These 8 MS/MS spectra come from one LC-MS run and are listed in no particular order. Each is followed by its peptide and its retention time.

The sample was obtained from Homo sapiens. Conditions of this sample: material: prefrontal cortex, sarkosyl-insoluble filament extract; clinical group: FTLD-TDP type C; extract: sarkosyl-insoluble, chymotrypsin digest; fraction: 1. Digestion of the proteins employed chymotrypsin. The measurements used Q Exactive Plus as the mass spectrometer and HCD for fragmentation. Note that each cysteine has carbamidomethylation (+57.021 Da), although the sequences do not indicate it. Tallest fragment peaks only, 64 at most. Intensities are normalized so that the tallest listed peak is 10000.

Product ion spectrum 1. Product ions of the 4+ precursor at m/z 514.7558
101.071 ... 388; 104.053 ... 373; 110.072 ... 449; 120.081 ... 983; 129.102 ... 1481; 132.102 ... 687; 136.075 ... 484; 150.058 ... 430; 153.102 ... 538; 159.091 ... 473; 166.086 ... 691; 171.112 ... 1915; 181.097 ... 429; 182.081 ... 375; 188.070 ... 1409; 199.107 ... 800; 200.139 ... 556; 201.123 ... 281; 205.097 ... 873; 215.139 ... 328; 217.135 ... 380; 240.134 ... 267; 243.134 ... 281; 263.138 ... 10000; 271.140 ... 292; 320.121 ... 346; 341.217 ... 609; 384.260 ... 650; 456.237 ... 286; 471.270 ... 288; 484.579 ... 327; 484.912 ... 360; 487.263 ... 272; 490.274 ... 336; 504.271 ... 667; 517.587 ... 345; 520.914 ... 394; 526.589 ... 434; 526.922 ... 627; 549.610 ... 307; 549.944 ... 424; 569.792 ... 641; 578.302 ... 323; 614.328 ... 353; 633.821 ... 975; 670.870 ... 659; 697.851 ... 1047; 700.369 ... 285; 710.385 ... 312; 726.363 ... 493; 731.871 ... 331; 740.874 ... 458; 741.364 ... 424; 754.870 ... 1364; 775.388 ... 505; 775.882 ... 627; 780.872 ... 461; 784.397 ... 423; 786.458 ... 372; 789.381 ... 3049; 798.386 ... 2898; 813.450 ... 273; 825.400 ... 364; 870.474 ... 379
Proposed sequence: DSRKNVLGHMQQGGSPTPF
P(correct): 99%
Peaks accounted for: 101.071 = immonium Q; 104.053 = immonium M; 110.072 = immonium H; 120.081 = immonium F; 166.086 = y1; 171.112 = int(LG); 181.097 = int(PT-18); 199.107 = int(PT); 263.138 = y2; 484.579 = b13(3+); 484.912 = b13(3+) M+1; 487.263 = b4; 504.271 = b9(2+); 569.792 = b10(2+); 633.821 = b11(2+); 697.851 = b12(2+); 700.369 = b6; 726.363 = b13(2+); 754.870 = b14(2+); 789.381 = b15-18(2+); 798.386 = b15(2+); 813.450 = b7; 870.474 = b8
Eluted at 60.2 min

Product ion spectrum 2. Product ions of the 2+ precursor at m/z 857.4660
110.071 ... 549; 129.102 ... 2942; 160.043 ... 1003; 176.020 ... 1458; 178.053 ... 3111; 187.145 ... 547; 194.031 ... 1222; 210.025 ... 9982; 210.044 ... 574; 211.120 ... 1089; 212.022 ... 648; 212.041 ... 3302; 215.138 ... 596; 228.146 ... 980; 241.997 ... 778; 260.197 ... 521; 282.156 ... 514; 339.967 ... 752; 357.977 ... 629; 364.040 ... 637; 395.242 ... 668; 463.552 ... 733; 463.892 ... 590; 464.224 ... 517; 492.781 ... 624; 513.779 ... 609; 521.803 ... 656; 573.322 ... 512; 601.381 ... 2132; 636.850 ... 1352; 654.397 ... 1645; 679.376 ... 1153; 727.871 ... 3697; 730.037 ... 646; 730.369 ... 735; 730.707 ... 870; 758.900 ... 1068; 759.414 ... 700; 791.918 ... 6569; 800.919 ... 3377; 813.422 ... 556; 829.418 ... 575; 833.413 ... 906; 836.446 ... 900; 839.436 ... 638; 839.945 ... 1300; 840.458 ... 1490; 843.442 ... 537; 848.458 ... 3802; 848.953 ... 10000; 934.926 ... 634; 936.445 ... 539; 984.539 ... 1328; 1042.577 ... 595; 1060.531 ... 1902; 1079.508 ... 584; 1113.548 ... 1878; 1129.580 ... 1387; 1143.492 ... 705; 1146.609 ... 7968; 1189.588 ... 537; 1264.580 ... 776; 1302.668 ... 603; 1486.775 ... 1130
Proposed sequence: ARAIIESDQEQGRKL
P(correct): 99%
Peaks accounted for: 211.120 = b2-17; 228.146 = b2; 260.197 = y2; 282.156 = b3-17; 395.242 = b4-17; 601.381 = y5; 654.397 = b6; 727.871 = b13(2+); 791.918 = b14(2+); 813.422 = y14-17(2+); 839.436 = b8-17; 840.458 = y7-18; 848.458 = prec-18(2+); 848.953 = prec-17(2+); 1060.531 = y9; 1113.548 = b10; 1189.588 = y10; 1302.668 = y11; 1486.775 = y13
Eluted at 29.2 min

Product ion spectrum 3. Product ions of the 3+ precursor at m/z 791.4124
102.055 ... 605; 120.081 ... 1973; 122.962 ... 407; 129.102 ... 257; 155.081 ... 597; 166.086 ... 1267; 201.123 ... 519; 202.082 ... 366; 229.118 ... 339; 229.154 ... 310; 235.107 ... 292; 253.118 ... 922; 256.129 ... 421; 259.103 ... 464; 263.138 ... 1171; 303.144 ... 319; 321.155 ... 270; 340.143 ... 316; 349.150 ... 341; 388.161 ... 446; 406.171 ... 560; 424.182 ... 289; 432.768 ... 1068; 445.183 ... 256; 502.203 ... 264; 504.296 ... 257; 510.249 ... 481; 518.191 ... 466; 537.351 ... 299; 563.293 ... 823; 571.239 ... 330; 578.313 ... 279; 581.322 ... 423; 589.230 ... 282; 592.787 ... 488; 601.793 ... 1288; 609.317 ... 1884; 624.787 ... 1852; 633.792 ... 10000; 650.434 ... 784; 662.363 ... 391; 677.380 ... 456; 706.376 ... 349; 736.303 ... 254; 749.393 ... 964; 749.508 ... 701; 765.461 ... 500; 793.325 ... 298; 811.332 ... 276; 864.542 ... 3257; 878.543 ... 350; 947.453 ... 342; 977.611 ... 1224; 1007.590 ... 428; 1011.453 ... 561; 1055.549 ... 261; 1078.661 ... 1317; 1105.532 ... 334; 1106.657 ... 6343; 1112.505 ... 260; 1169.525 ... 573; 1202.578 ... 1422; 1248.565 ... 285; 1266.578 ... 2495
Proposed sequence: VPRAILVDLEPGTM[Oxidation]DSVRSGPF
P(correct): 99%
Peaks accounted for: 102.055 = immonium E; 120.081 = immonium F; 155.081 = int(PG); 166.086 = y1; 201.123 = int(DL-28); 229.118 = int(DL); 256.129 = int(PGT); 263.138 = y2; 432.768 = b8(2+); 518.191 = int(PGTM[Oxidation]D); 537.351 = b5; 563.293 = y5; 601.793 = y12-64(2+); 624.787 = y12-18(2+); 633.792 = y12(2+); 650.434 = b6; 662.363 = y6; 749.393 = y7; 749.508 = b7; 947.453 = y9-64; 977.611 = b9; 1011.453 = y9; 1055.549 = b20(2+); 1078.661 = a10; 1105.532 = y11-64; 1106.657 = b10; 1112.505 = y10; 1169.525 = y11; 1202.578 = y12-64; 1248.565 = y12-18; 1266.578 = y12
Eluted at 93.2 min

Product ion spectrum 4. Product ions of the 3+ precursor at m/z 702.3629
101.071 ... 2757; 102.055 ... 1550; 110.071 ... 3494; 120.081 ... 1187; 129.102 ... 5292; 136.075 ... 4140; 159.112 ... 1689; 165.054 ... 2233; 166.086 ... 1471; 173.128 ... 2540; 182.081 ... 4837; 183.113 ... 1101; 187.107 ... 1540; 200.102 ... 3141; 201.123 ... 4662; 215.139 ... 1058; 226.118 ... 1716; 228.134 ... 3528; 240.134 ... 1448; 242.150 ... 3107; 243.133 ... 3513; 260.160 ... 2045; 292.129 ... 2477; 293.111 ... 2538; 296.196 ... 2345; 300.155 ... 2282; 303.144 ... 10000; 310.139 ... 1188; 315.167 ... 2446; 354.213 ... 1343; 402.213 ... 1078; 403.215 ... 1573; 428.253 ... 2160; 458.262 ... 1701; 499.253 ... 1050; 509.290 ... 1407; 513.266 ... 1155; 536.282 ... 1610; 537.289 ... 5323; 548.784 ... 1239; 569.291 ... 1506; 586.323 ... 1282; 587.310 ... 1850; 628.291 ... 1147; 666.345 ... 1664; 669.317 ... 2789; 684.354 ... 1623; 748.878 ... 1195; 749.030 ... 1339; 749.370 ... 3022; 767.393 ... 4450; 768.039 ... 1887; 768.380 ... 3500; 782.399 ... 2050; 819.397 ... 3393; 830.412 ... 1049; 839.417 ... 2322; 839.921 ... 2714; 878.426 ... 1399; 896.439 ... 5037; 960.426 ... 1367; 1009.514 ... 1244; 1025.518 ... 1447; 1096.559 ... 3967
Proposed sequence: LSINPQKDEALETEKVQY
P(correct): 99%
Peaks accounted for: 101.071 = immonium Q; 102.055 = immonium E; 136.075 = immonium Y; 173.128 = a2; 182.081 = y1; 183.113 = b2-18; 201.123 = b2; 292.129 = y2-18; 293.111 = y2-17; 296.196 = b3-18; 310.139 = y2; 315.167 = int(SIN); 354.213 = int(PQK); 428.253 = b4; 458.262 = int(TEKV); 513.266 = b9(2+); 548.784 = b10(2+); 666.345 = y5; 669.317 = int(PQKDEA); 767.393 = y6; 830.412 = y14-18(2+); 839.417 = y14(2+); 839.921 = y14(2+) M+1; 878.426 = y7-18; 896.439 = y7; 1009.514 = y8; 1025.518 = b9; 1096.559 = b10
Eluted at 68.9 min

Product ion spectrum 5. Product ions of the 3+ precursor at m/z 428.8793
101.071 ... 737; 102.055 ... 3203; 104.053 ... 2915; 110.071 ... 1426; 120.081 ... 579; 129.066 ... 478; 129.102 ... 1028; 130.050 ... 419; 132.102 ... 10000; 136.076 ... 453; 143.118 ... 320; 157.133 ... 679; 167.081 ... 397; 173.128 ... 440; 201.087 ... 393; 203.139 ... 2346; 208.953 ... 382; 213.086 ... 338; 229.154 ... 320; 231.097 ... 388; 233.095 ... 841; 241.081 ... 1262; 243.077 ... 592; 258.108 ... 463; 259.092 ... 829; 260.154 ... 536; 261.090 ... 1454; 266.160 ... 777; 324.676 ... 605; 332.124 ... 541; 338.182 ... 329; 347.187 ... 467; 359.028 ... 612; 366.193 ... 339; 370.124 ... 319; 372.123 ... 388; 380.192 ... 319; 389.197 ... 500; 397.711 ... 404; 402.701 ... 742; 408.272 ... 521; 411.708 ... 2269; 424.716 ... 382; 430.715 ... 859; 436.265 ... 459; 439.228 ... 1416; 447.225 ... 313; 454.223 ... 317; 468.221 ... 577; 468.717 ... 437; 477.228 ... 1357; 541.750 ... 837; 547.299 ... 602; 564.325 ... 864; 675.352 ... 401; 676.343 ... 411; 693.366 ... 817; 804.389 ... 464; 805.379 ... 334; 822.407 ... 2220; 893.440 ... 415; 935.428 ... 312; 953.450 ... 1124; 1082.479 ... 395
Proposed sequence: HKGIQEEMEAL
P(correct): 99%
Peaks accounted for: 101.071 = immonium Q; 102.055 = immonium E; 104.053 = immonium M; 110.071 = immonium H; 132.102 = y1; 201.087 = int(EA); 203.139 = y2; 231.097 = int(EE-28); 233.095 = int(EM-28); 241.081 = int(EE-18); 243.077 = int(EM-18); 258.108 = int(QE); 259.092 = int(EE); 261.090 = int(EM); 266.160 = b2; 332.124 = int(MEA); 338.182 = b6-18(2+); 347.187 = b6(2+); 402.701 = b7-18(2+); 408.272 = a4; 411.708 = b7(2+); 436.265 = b4; 468.221 = b8-18(2+); 468.717 = b8-17(2+); 477.228 = b8(2+); 541.750 = b9(2+); 547.299 = b5-17; 564.325 = b5; 675.352 = b6-18; 676.343 = b6-17; 693.366 = b6; 805.379 = b7-17; 822.407 = b7; 953.450 = b8
Eluted at 58.1 min

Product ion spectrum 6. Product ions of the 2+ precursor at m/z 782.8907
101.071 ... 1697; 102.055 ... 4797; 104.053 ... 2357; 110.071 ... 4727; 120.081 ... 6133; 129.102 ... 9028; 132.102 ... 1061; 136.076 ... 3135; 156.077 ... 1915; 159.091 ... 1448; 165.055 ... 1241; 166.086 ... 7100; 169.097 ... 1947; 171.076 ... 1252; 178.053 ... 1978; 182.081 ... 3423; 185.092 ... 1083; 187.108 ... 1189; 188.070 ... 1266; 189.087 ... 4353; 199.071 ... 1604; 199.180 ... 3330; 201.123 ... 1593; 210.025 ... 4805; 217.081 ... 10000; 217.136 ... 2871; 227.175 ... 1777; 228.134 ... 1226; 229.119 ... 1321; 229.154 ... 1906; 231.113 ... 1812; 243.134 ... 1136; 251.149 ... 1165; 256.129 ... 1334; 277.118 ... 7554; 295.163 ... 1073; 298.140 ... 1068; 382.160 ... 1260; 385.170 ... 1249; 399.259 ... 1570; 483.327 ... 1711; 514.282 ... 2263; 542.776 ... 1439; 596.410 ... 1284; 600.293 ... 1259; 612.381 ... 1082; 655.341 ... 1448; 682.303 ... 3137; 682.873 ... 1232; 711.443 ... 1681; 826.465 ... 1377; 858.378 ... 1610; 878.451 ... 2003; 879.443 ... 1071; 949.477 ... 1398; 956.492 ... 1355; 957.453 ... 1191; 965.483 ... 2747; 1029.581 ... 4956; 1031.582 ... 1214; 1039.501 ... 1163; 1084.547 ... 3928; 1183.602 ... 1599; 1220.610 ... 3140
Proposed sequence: LLKQLDDEEVSEF
P(correct): 99%
Peaks accounted for: 101.071 = immonium Q; 102.055 = immonium E; 120.081 = immonium F; 166.086 = y1; 199.180 = a2; 227.175 = b2; 277.118 = y2-18; 382.160 = y3; 483.327 = b4; 542.776 = b9(2+); 596.410 = b5; 711.443 = b6; 826.465 = b7; 1084.547 = b9; 1183.602 = b10
Eluted at 82.9 min

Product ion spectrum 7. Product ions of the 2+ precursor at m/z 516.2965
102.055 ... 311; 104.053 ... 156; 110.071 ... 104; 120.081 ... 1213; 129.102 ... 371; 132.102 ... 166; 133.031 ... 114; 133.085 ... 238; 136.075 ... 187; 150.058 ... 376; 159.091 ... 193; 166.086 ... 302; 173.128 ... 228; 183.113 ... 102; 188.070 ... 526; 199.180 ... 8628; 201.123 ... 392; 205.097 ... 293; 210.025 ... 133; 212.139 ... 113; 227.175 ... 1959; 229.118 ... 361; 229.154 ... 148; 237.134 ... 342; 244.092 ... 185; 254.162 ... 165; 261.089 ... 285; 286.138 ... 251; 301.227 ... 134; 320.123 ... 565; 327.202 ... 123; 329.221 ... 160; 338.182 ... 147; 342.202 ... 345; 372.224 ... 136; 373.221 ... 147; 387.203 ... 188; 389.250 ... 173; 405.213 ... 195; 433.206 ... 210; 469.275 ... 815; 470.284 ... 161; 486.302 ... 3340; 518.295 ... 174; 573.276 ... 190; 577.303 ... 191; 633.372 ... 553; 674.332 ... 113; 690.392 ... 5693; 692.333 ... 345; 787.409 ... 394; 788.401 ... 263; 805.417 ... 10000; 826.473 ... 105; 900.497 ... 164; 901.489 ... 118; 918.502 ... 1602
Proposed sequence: LLDGFPRTL
P(correct): 99%
Peaks accounted for: 120.081 = immonium F; 132.102 = y1; 199.180 = a2; 201.123 = int(LD-28); 205.097 = int(GF); 227.175 = b2; 229.118 = int(LD); 254.162 = int(PR); 286.138 = int(LDG); 320.123 = int(DGF); 342.202 = b3; 372.224 = y3-17; 389.250 = y3; 433.206 = int(LDGF); 469.275 = y4-17; 486.302 = y4; 633.372 = y5; 690.392 = y6; 787.409 = y7-18; 805.417 = y7; 900.497 = b8; 918.502 = y8
Eluted at 91.2 min

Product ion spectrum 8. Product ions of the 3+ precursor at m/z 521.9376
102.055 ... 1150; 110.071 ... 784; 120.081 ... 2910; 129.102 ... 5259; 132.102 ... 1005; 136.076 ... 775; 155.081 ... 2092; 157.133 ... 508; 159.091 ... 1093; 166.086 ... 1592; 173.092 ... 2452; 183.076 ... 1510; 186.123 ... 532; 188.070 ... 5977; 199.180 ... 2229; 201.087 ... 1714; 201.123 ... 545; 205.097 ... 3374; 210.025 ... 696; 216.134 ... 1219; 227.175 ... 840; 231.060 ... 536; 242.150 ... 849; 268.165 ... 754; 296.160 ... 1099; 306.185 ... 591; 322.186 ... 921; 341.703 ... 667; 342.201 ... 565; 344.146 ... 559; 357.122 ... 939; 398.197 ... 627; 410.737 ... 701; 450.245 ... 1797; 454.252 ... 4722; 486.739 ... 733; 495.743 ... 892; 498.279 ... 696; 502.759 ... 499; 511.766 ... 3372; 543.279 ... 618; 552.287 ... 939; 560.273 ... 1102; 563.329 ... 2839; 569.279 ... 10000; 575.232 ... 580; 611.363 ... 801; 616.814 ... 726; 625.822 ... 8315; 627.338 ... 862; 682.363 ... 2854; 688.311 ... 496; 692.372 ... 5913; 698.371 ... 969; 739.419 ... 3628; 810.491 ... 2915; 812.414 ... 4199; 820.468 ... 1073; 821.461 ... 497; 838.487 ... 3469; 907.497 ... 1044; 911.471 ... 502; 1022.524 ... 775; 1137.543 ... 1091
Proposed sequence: EALLDDSKELQRF
P(correct): 99%
Peaks accounted for: 102.055 = a1; 120.081 = immonium F; 166.086 = y1; 173.092 = a2; 183.076 = b2-18; 199.180 = int(LL-28); 201.087 = b2; 216.134 = int(SK); 227.175 = int(LL); 231.060 = int(DD); 242.150 = int(LQ); 296.160 = b3-18; 322.186 = y2; 342.201 = int(LLD); 344.146 = int(LDD); 410.737 = y6(2+); 450.245 = y3; 454.252 = y7(2+); 502.759 = y8-18(2+); 511.766 = y8(2+); 560.273 = y9-18(2+); 563.329 = y4; 569.279 = y9(2+); 616.814 = y10-18(2+); 625.822 = y10(2+); 682.363 = y11(2+); 692.372 = y5; 820.468 = y6; 907.497 = y7; 1022.524 = y8; 1137.543 = y9
Eluted at 79.7 min